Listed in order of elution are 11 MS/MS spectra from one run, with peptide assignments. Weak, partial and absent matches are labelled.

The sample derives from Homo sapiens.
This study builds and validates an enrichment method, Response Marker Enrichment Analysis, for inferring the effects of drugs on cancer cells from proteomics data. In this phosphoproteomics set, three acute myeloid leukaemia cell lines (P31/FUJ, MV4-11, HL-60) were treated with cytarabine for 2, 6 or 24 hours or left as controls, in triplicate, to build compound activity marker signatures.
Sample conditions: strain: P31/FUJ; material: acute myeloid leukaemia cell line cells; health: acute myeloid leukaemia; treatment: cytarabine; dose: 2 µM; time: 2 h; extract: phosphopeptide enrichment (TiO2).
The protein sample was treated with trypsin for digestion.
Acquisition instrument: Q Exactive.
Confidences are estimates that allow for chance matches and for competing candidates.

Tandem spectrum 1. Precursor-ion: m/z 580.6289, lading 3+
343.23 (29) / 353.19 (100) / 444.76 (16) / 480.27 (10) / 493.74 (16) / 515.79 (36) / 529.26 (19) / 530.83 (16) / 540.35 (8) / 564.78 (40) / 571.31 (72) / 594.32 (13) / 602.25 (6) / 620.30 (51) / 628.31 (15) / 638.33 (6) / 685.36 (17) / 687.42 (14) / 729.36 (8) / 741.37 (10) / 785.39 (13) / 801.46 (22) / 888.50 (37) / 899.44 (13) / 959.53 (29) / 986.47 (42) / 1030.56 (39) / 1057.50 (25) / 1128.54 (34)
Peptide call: none found
Measured neutral mass: 1738.865 Da

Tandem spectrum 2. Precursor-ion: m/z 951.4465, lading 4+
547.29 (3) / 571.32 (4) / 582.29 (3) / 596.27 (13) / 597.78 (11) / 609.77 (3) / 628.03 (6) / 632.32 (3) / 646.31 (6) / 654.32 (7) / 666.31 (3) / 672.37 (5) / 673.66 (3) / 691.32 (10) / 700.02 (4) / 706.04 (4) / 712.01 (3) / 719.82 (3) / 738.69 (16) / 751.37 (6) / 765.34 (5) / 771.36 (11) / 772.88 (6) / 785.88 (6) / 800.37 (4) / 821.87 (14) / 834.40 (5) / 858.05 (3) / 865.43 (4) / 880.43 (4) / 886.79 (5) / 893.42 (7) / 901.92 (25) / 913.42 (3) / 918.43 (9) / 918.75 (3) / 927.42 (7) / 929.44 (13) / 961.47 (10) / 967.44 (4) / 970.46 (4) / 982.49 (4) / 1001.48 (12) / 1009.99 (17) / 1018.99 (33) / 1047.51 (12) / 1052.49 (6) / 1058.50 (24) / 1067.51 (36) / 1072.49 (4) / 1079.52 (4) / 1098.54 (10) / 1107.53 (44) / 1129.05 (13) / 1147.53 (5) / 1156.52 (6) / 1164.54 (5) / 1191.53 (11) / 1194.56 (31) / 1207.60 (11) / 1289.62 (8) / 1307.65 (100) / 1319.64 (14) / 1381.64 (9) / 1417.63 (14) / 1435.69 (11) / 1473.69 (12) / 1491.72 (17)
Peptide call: VKEVHDELEDLPS[+79.9663]PPPPLSPPPTTS[+79.9663]PHKQTEDK via the M+1 peak
Assignment confidence: about even
Close rivals: VKEVHDELEDLPSPPPPLS[+79.9663]PPPTTS[+79.9663]PHKQTEDK via the M+1 peak - less likely
Localization is not certain.
Measured neutral mass: 3801.757 Da (M+1 peak)
Peak labels (best match):
b10^2+: 597.78
b11^2+: 654.32
y19^3+: 712.01
y14-H3PO4^2+: 772.88
b14-H3PO4^2+: 785.88
y14^2+: 821.87
b15-H3PO4^2+: 834.40
y16-NH3^2+: 913.42
y17-H2O^2+: 961.47
y17^2+: 970.46
y8: 982.49
y18-H2O^2+: 1009.99
y18^2+: 1018.99
y19-H2O^2+: 1058.50
y19^2+: 1067.51
b9: 1079.52
y20-NH3^2+: 1107.53
b20^2+: 1129.05
b10: 1194.56
b11-H2O: 1289.62
b11: 1307.65
y25-H2O^2+: 1417.63

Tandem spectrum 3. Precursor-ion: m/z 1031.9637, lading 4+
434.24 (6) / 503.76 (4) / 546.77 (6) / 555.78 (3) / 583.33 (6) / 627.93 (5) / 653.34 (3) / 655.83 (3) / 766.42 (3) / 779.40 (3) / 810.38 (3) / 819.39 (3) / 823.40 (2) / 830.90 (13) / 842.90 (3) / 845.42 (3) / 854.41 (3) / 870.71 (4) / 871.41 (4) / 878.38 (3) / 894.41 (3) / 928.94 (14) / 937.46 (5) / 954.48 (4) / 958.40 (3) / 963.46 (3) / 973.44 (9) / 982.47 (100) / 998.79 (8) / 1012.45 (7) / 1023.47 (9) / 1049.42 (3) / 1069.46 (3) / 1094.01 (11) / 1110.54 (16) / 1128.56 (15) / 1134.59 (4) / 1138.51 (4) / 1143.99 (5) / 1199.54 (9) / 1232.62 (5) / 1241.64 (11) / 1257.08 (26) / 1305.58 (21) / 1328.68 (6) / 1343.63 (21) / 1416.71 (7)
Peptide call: RPPSQSLTSSSLSSPDIFDS[+79.9663]PS[+79.9663]PEEDKEEHISLAHR via the M+2 peak
Assignment confidence: more likely than not
Close rivals: RPPSQSLTSSSLSS[+79.9663]PDIFDS[+79.9663]PSPEEDKEEHISLAHR via the M+2 peak - less likely
Localization is not certain.
Organism: Homo sapiens | Measured neutral mass: 4123.826 Da (M+2 peak)
Peak labels (best match):
b8^2+: 434.24
b11-H2O^2+: 555.78
y5: 583.33
b6: 653.34
b13-H2O^2+: 655.83
b7: 766.42
y14^2+: 845.42
y18-H3PO4^2+: 1069.46
b11-H2O: 1110.54
b11: 1128.56
y20-H3PO4^2+: 1199.54
b12: 1241.64
y22-H3PO4^2+: 1305.58
b13: 1328.68

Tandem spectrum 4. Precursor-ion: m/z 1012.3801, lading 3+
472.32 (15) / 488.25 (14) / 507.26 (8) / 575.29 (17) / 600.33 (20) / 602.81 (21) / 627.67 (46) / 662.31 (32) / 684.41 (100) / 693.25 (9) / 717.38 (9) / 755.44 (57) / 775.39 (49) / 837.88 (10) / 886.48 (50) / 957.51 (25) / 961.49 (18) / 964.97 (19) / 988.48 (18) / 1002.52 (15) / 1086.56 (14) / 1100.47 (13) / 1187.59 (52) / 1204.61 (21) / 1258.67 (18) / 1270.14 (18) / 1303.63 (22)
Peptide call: HS[+79.9663]MM[+15.9949]GDDEDAC[+57.0215]SDTEATEAMAPDILAR
Assignment confidence: less likely
Close rivals: HS[+79.9663]M[+15.9949]MGDDEDAC[+57.0215]SDTEATEAMAPDILAR - less likely; HSM[+15.9949]MGDDEDAC[+57.0215]S[+79.9663]DTEATEAMAPDILAR - less likely; HSM[+15.9949]MGDDEDAC[+57.0215]SDT[+79.9663]EATEAMAPDILAR - less likely
Localization is not certain.
Organism: Homo sapiens | Measured neutral mass: 3034.118 Da
Peak labels (best match):
y4: 472.32
y6: 684.41
y7: 755.44
y8: 886.48
y9: 957.51
y10: 1086.56
y11: 1187.59
y12: 1258.67

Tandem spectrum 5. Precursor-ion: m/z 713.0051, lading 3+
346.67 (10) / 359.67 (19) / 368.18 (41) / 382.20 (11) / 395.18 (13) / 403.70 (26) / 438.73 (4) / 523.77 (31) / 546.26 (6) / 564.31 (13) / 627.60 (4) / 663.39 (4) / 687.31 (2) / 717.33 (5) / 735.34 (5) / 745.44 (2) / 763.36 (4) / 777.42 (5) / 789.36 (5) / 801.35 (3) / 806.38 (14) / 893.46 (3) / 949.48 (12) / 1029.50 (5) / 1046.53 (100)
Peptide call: IIS[+79.9663]KGTKDS[+79.9663]PSVC[+57.0215]SNLAAK via the M+1 peak
Assignment confidence: less likely
Close rivals: IISKGT[+79.9663]KDS[+79.9663]PSVC[+57.0215]SNLAAK via the M+1 peak - less likely; IIS[+79.9663]KGT[+79.9663]KDSPSVC[+57.0215]SNLAAK via the M+1 peak - less likely
Localization is not certain.
Measured neutral mass: 2135.993 Da (M+1 peak)
Peak labels (best match):
y7^2+: 382.20
y10^2+: 523.77
b12^2+: 687.31
y9: 949.48
y10-NH3: 1029.50
y10: 1046.53

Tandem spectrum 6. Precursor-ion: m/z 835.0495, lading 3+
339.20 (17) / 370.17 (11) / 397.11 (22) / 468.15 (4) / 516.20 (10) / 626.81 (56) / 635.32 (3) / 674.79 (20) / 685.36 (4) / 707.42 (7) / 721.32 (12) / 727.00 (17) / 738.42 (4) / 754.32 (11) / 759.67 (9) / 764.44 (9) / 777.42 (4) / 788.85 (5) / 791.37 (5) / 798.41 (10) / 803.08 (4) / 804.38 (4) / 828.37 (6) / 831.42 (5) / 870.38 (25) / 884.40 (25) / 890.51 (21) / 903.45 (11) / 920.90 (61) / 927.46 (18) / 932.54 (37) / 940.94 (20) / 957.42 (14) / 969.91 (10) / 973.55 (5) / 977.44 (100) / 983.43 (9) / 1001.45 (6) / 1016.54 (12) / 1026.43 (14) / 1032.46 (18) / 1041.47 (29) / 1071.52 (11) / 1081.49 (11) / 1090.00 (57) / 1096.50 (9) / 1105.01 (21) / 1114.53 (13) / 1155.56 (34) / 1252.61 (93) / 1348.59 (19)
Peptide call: T[+79.9663]IPGVTSPSSDEPPMEASQSHLR
Assignment confidence: about even
Close rivals: TIPGVTS[+79.9663]PSSDEPPMEASQSHLR - about even; TIPGVT[+79.9663]SPSSDEPPMEASQSHLR - less likely
Localization is not certain.
Organism: Homo sapiens | Measured neutral mass: 2502.127 Da
Peak labels (best match):
y11^2+: 626.81
y7: 798.41
y16^2+: 884.40
y8: 927.46
y9-NH3: 1041.47
y21-NH3^2+: 1096.50
y21^2+: 1105.01
y10: 1155.56
y11: 1252.61

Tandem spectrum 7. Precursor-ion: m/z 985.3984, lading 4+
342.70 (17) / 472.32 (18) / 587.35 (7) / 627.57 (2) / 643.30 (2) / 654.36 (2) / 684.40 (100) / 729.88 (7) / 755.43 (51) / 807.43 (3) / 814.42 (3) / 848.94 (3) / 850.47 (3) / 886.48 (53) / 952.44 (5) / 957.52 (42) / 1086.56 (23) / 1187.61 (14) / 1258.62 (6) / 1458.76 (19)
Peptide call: IDEPSTPYHSM[+15.9949]MGDDEDAC[+57.0215]S[+79.9663]DTEATEAMAPDILAR via the M+1 peak
Assignment confidence: less likely
Close rivals: IDEPSTPYHS[+79.9663]M[+15.9949]MGDDEDAC[+57.0215]SDTEATEAMAPDILAR via the M+1 peak - less likely; IDEPSTPYHSM[+15.9949]MGDDEDAC[+57.0215]SDT[+79.9663]EATEAMAPDILAR via the M+1 peak - less likely; IDEPST[+79.9663]PYHSM[+15.9949]MGDDEDAC[+57.0215]SDTEATEAMAPDILAR via the M+1 peak - less likely
Localization is not certain.
Measured neutral mass: 3937.564 Da (M+1 peak)
Peak labels (best match):
y6^2+: 342.70
y4: 472.32
y5: 587.35
b6: 643.30
y6: 684.40
y7: 755.43
y8: 886.48
y18-H3PO4^2+: 952.44
y9: 957.52
y10: 1086.56
y11: 1187.61

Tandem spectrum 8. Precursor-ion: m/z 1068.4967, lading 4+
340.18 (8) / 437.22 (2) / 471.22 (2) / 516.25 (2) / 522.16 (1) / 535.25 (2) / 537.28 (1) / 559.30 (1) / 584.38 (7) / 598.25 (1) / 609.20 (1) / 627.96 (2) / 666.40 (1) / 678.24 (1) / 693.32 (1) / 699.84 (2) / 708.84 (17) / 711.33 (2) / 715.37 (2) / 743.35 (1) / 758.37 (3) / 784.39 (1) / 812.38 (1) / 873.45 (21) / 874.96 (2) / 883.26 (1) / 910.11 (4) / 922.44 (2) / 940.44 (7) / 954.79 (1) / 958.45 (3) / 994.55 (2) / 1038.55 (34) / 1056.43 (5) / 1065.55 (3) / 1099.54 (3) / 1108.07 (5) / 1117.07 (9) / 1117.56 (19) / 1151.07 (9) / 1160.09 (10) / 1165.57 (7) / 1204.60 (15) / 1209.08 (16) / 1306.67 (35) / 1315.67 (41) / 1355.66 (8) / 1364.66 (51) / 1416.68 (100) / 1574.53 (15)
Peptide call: SSS[+79.9663]PTSSLTQPIEM[+15.9949]PTLSSS[+79.9663]PTEERPTVGPGQQDNPLLK via the M+1 peak
Assignment confidence: less likely
Close rivals: SS[+79.9663]SPTSSLTQPIEM[+15.9949]PTLSSS[+79.9663]PTEERPTVGPGQQDNPLLK via the M+1 peak - less likely; SSS[+79.9663]PTSSLTQPIEM[+15.9949]PTLSS[+79.9663]SPTEERPTVGPGQQDNPLLK via the M+1 peak - less likely
Localization is not certain.
Measured neutral mass: 4269.958 Da (M+1 peak)
Peak labels (best match):
b5-H2O: 522.16
y5: 584.38
b6-H2O: 609.20
y16^2+: 874.96
y25^3+: 910.11
b10-H3PO4: 958.45
y19^2+: 1038.55
b10: 1056.43
y22-H3PO4^2+: 1160.09
y21^2+: 1165.57
y22^2+: 1209.08
y25-H3PO4^2+: 1315.67
y25-H2O^2+: 1355.66
y25^2+: 1364.66

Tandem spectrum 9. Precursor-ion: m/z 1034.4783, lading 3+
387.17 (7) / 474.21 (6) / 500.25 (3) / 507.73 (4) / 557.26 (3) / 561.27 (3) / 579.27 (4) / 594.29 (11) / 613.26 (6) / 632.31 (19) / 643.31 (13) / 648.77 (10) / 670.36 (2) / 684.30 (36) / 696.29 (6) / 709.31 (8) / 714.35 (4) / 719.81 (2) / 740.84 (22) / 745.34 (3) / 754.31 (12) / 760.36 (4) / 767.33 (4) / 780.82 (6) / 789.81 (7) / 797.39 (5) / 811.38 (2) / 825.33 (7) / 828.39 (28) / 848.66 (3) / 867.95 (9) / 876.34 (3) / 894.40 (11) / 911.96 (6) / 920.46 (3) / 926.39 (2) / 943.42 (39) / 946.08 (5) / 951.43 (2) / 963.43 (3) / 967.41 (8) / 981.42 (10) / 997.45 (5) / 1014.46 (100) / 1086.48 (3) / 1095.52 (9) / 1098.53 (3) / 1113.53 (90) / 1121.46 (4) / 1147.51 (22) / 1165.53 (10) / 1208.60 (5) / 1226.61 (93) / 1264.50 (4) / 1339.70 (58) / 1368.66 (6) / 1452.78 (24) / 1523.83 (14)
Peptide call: TTPPEAAQN[+0.9840]GQS[+79.9663]PM[+15.9949]AALILVADNAGGSHASK
Assignment confidence: more likely than not
Close rivals: -
Measured neutral mass: 3100.413 Da
Peak labels:
internal-PM[+15.9949]AA: 387.17
internal-PM[+15.9949]AAL: 500.25
y11^2+: 507.73
y12^2+: 557.26
internal-PPEAAQ: 594.29
y7: 643.31
y8: 714.35
y9-NH3: 811.38
y9: 828.39
y10-NH3: 926.39
y10: 943.42
y11: 1014.46
y12-H2O: 1095.52
y12: 1113.53
y13-H2O: 1208.60
y13: 1226.61
y14: 1339.70
y15: 1452.78
y16: 1523.83

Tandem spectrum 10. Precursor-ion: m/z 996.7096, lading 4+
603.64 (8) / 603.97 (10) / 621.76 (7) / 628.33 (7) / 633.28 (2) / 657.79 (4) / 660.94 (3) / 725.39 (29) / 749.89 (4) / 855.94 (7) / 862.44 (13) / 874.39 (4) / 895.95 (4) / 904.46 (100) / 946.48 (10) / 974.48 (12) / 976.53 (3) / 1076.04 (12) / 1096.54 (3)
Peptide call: LLPNGDYLNVS[+79.9663]PSDAVTTGT[+79.9663]PPDFFSAALHPGGEPLR via the M+1 peak
Assignment confidence: less likely
Close rivals: LLPN[+0.9840]GDY[+79.9663]LNVS[+79.9663]PSDAVTTGTPPDFFSAALHPGGEPLR - less likely; LLPNGDYLNVS[+79.9663]PS[+79.9663]DAVTTGTPPDFFSAALHPGGEPLR via the M+1 peak - less likely
Measured neutral mass: 3982.809 Da (M+1 peak)
Peak labels (best match):
y7: 725.39
y14^2+: 749.89
y16^2+: 855.94
y8: 862.44
y17-NH3^2+: 895.95
y17^2+: 904.46
y19-H3PO4^2+: 974.48

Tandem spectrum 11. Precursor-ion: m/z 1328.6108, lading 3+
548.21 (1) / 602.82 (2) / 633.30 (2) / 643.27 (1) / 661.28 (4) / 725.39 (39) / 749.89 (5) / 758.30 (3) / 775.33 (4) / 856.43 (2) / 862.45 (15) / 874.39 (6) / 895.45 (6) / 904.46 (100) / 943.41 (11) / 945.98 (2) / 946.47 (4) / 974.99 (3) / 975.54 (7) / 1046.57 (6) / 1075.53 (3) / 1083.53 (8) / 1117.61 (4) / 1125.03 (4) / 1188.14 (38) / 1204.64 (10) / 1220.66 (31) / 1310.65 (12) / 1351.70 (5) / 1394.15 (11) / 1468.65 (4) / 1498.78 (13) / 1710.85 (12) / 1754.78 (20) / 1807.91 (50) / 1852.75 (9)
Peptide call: LLPNGDYLNVS[+79.9663]PSDAVTTGT[+79.9663]PPDFFSAALHPGGEPLR via the M+1 peak
Assignment confidence: about even
Close rivals: LLPNGDYLNVSPS[+79.9663]DAVTTGT[+79.9663]PPDFFSAALHPGGEPLR via the M+1 peak - less likely; LLPNGDYLNVS[+79.9663]PSDAVT[+79.9663]TGTPPDFFSAALHPGGEPLR via the M+1 peak - less likely; LLPNGDYLNVS[+79.9663]PSDAVTT[+79.9663]GTPPDFFSAALHPGGEPLR via the M+1 peak - less likely
Localization is not certain.
Measured neutral mass: 3982.811 Da (M+1 peak)
Peak labels (best match):
y12^2+: 602.82
y7: 725.39
y14^2+: 749.89
y8: 862.45
y17-H2O^2+: 895.45
y17^2+: 904.46
y18-H3PO4^2+: 945.98
y18-H3PO4^2+ M+1: 946.47
y9: 975.54
y10: 1046.57
y21-H3PO4^2+: 1075.53
y11: 1117.61
y12: 1204.64
y13: 1351.70
y14: 1498.78
y16: 1710.85
y17: 1807.91